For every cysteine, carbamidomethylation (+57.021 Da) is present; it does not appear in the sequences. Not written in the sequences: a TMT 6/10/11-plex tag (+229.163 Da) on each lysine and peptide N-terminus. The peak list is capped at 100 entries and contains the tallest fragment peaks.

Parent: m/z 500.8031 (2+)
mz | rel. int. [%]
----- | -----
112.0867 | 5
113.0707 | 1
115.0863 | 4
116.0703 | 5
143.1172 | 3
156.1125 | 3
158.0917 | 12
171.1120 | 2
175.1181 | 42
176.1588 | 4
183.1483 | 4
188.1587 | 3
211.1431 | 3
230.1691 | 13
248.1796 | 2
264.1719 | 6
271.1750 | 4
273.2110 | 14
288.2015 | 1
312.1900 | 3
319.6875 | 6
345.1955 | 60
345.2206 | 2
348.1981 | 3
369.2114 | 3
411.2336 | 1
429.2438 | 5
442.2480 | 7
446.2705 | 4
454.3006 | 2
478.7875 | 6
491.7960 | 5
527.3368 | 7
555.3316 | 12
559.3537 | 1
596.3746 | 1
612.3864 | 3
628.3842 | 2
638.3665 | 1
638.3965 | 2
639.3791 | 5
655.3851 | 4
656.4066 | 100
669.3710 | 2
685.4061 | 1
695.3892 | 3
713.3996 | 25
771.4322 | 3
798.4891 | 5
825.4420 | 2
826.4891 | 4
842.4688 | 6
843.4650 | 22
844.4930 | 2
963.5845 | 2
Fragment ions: y1 +R = 175.1181 | y2 +L = 288.2015 | y3 +G = 345.2206 | y4 +T = 446.2705 | y5 +I = 559.3537 | y6 +P = 656.4066 | b1 +D = 345.1955 | b2 +P = 442.2480 | b3 +I = 555.3316 | b5 +TG = 713.3996 | b6 +L = 826.4891 | y1-NH3 = 158.0917 | y2-NH3 = 271.1750 | y4-NH3 = 429.2438 | y6-H2O = 638.3965 | y6-NH3 = 639.3791 | b4-H2O = 638.3665 | b5-H2O = 695.3892 | a3 = 527.3368 | a5 = 685.4061 | a6 = 798.4891 | parent-H2O^2+ = 491.7960 | int. GL-CO = 143.1172 | int. GL = 171.1120 | int. PI-CO = 183.1483 | int. PI = 211.1431 | int. PIT = 312.1900 | int. PITG = 369.2114 | immonium R-NH3 = 112.0867 | intact tag = 230.1691
Call: DPITGLR
Estimated confidence: 98%
Modified residues: only the fixed ones; Theoretical neutral mass: 999.5916 Da; Intensity explained: 76%; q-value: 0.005; Species: Nematostella vectensis; Order taken from the database: none

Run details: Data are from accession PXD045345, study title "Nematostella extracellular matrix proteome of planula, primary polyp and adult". This sample is of Nematostella vectensis origin. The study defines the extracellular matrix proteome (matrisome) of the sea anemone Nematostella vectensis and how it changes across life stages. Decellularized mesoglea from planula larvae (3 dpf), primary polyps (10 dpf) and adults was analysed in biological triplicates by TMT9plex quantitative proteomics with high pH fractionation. Sample conditions: material: decellularized mesoglea (extracellular matrix). The protease here was trypsin. Measured on Q Exactive.